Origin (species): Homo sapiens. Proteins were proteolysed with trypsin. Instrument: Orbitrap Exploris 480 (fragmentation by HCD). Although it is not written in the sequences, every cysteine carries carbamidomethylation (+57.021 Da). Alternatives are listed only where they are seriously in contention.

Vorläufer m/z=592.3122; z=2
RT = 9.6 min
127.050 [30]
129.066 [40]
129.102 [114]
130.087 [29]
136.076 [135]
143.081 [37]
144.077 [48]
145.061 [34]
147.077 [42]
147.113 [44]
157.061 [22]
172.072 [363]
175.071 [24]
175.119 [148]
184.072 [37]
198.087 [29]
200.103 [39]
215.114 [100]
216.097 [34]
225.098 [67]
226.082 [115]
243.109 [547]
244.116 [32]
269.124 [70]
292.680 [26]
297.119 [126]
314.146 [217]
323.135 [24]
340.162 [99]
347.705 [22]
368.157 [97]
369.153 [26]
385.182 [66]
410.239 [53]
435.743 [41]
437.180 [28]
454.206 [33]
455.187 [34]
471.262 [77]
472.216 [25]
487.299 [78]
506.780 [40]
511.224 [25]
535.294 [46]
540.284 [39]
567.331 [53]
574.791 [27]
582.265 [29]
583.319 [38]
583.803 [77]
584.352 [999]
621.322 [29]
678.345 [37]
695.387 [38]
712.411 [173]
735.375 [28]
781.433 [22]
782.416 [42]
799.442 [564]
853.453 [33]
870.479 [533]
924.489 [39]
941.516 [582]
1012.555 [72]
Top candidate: NGAAASQPPSKR, 0.99
PTMs: none; Theoretical neutral mass: 1182.6105 Da; Explained intensity: 85%; Bonds covered: 9 of 11; Protein's organism: Homo sapiens; Specificity: one end was not made by the enzyme
Ions assigned: internal GA (129.07); internal AA (143.08); a2 (144.08); b2 (172.07); y1 (175.12); internal SQ-H2O (198.09); internal GAA (200.10); a3 (215.11); internal SQ (216.10); b3-H2O (225.10); b3-NH3 (226.08); b3 (243.11); b4-NH3 (297.12); b4 (314.15); y6-H2O^2+ (347.71); b5-NH3 (368.16); b5 (385.18); internal PPSK (410.24); y8^2+ (435.74); b6-H2O (454.21); b6-NH3 (455.19); y9^2+ (471.26); b6 (472.22); y4 (487.30); y10^2+ (506.78); y11^2+ (535.29); y5-NH3 (567.33); b7-H2O (582.27); prec-NH3^2+ (583.80); y5 (584.35); y6-NH3 (695.39); y6 (712.41); y7-H2O (781.43); y7-NH3 (782.42); y7 (799.44); y8-NH3 (853.45); y8 (870.48); y9-NH3 (924.49); y9 (941.52); y10 (1012.56)